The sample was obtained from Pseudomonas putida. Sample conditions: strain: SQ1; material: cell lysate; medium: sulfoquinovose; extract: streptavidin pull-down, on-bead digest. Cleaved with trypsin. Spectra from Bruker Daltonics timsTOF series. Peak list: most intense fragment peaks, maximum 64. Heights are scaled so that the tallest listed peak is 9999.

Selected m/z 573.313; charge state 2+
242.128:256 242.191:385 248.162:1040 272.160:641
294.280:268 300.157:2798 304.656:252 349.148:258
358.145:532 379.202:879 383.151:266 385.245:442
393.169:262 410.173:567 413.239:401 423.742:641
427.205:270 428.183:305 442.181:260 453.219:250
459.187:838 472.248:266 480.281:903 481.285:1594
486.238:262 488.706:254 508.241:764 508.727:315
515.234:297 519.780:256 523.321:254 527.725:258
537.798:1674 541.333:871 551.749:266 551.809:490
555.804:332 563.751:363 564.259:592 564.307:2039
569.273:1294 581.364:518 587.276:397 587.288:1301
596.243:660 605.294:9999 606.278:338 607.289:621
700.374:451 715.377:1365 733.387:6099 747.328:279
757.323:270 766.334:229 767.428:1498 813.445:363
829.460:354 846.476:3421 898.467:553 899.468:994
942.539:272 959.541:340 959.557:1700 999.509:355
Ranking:
#1 ADLLKPEMTK (firm)
PTMs: none
Chemical formula: C50H88N12O16S
Theoretical neutral mass: 1144.6162 Da
Share of listed intensity explained: 73%
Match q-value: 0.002
Specificity: one end was not made by the enzyme
Fragment annotation:
mz,ion
605.294,y5
733.387,y6
846.476,y7
300.157,b3
564.307,parent-H2O^2+
959.557,y8
537.798,y9^2+
767.428,b7
715.377,y6-H2O
587.288,y5-H2O
248.162,y2
480.281,y8^2+
379.202,y3
541.333,b5
459.187,internal PEMT
508.241,y4
272.160,a3
423.742,y7^2+
898.467,b8
358.145,internal PEM
385.245,a4
413.239,b4
999.509,b9
829.460,y7-NH3
942.539,y8-NH3
486.238,internal KPEM
523.321,b5-H2O